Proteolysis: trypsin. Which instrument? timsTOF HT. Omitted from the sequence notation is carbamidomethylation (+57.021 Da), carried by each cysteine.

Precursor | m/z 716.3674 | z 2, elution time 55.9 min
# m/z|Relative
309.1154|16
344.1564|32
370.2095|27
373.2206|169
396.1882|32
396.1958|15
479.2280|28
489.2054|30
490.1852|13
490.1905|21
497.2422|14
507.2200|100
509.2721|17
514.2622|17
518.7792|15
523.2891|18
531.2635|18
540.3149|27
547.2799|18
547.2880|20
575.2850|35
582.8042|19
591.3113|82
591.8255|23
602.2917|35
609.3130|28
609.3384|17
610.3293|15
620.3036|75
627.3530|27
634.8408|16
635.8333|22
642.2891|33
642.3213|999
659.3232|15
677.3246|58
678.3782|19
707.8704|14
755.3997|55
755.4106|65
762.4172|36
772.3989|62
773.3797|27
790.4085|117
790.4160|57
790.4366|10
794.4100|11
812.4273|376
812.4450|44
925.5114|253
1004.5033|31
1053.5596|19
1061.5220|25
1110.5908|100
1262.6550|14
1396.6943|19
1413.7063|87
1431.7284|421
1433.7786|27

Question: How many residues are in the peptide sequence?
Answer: Peptide length = 14 residues.

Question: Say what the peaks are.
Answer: 373.2206 is y3+ | 642.3213 is y6+ | 755.3997 is y7+ | 812.4273 is y8+ | 925.5114 is y9+ | 1053.5596 is y10+ | 1110.5908 is y11+ | 591.3113 is y12++ | 507.2200 is b5+ | 620.3036 is b6+ | 677.3246 is b7+ | 790.4085 is b8+ | 794.4100 is y8-H2O+ | 518.7792 is y10-NH3++ | 547.2880 is y11-NH3++ | 582.8042 is y12-NH3++ | 489.2054 is b5-H2O+ | 490.1905 is b5-NH3+ | 602.2917 is b6-H2O+ | 772.3989 is b8-H2O+ | 773.3797 is b8-NH3+ | 479.2280 is a5+ | 762.4172 is a8+ | 1431.7284 is prec+ | 344.1564 is int. SAGQ | 370.2095 is int. AGQL

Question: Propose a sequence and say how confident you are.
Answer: YSAGQLGLPGDPTR
ID confidence: firm, 99%

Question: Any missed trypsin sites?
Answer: Missed cleavages: none.